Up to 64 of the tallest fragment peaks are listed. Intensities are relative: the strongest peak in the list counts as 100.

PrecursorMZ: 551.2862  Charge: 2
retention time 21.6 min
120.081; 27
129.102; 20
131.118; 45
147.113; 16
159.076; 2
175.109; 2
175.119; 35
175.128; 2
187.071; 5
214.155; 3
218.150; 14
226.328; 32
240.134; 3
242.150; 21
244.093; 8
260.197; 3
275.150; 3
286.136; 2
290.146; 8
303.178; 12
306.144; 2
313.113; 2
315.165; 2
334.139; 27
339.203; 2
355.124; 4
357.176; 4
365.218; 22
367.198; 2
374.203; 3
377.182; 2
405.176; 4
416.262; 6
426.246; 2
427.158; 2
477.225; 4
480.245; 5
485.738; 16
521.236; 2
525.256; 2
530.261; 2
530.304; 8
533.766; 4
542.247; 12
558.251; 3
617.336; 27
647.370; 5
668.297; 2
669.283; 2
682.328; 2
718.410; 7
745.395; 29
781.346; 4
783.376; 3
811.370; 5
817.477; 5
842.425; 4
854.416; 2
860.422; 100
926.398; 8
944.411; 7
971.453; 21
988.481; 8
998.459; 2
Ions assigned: 860.422 y7, 175.119 y1, 745.395 y6, 617.336 y5, 971.453 y8-NH3, 242.150 b2, 485.738 y8-H2O++, 303.178 y2, 244.093 QD internal, 530.304 y4, 988.481 y8, 416.262 y3, 357.176 b3, 214.155 a2, 669.283 b6-NH3, 315.165 SNI internal, 668.297 b6-H2O
Proposed peptide: LQDQSNIQR
Estimated probability: 0.99
Modified residues: none | Chemical formula: C44H76N16O17 | Monoisotopic mass: 1100.5574 Da | Error: +0.4 ppm | Cleavages seen: 8 of 8 | Observed mass: 1100.558 Da | Order not fixed by the main ion series: none
Probable second peptide in the scan: RYFGGTEDR, charge 2, m/z 550.76; its peaks: 290.146 y2, 682.328 b6, 781.346 y7, 811.370 b7, 926.398 b8, 944.411 y8

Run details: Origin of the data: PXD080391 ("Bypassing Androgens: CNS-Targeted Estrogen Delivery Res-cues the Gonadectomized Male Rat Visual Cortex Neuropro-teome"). The sample was prepared from Rattus norvegicus. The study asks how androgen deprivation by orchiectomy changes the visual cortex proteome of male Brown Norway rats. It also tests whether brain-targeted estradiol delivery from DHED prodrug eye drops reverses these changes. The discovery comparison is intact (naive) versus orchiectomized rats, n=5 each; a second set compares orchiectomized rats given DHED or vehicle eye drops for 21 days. Peptides were produced with trypsin as the protease. Measurements were performed with Orbitrap Exploris 480 as the instrument.